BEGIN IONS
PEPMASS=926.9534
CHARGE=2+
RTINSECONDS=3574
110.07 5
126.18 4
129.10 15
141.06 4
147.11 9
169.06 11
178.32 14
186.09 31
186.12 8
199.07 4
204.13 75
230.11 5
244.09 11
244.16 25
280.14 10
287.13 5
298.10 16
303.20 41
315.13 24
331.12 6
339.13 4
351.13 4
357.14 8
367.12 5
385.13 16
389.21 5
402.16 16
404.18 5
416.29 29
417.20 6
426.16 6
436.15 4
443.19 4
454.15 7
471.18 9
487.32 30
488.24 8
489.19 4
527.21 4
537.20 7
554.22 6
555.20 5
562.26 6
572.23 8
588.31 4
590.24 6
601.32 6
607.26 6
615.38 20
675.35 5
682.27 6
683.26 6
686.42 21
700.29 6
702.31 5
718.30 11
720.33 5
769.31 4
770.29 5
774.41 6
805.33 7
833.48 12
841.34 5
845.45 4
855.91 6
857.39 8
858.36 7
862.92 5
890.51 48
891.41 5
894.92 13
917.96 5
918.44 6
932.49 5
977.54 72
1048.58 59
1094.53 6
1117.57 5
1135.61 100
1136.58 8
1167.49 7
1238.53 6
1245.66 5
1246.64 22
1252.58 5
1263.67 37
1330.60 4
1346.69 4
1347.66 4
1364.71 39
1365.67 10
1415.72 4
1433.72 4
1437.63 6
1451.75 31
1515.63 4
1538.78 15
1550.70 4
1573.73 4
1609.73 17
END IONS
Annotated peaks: y(1)-H2O = 129.10, y(1) = 147.11, b(2)-NH3 = 169.06, b(2) = 186.09, y(2)-H2O = 186.12, y(2) = 204.13, int. TQ = 230.11, int. NE = 244.09, a(3) = 287.13, b(3)-NH3 = 298.10, y(3) = 303.20, b(3) = 315.13, int. NES = 331.12, b(4)-NH3 = 385.13, b(4) = 402.16, y(4) = 416.29, b(5)-H2O = 471.18, y(5) = 487.32, b(5) = 489.19, b(6)-H2O = 572.23, b(6) = 590.24, y(6) = 615.38, y(7) = 686.42, b(7)-H2O = 700.29, b(7) = 718.30, b(8) = 805.33, y(8) = 833.48, b(9)-H2O = 858.36, y(9) = 890.51, parent-H2O++ = 917.96, parent-NH3++ = 918.44, y(10) = 977.54, y(11) = 1048.58, y(12) = 1135.61, b(12) = 1167.49, b(13) = 1238.53, y(13)-H2O = 1245.66, y(13)-NH3 = 1246.64, y(13) = 1263.67, y(14)-H2O = 1346.69, y(14) = 1364.71, y(15)-H2O = 1433.72, b(15) = 1437.63, y(15) = 1451.75, y(16) = 1538.78, b(16) = 1550.70
Candidate: ANESSTQSASGFAQALVGK - firm
Formula: C77H125N23O30
Theoretical neutral mass: 1851.8963 Da
Precursor mass error: -2.2 ppm
Order taken from the database: A1-N2
Likely interfering peptide: AAHHAISAPFDEVFDPK, charge 2, m/z 926.45; its peaks: y(2) = 244.16, b(3) = 280.14, b(4) = 417.20, b(5) = 488.24, b(6) = 601.32

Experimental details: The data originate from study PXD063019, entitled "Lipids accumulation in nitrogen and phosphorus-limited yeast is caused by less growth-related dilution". The study covers Yarrowia lipolytica and Rhodotorula toruloides. The sample: strain: IFO0880; material: cells; method: label-free data-dependent acquisition, Orbitrap Fusion Lumos. Proteolysis: trypsin. Fragmentation used: HCD.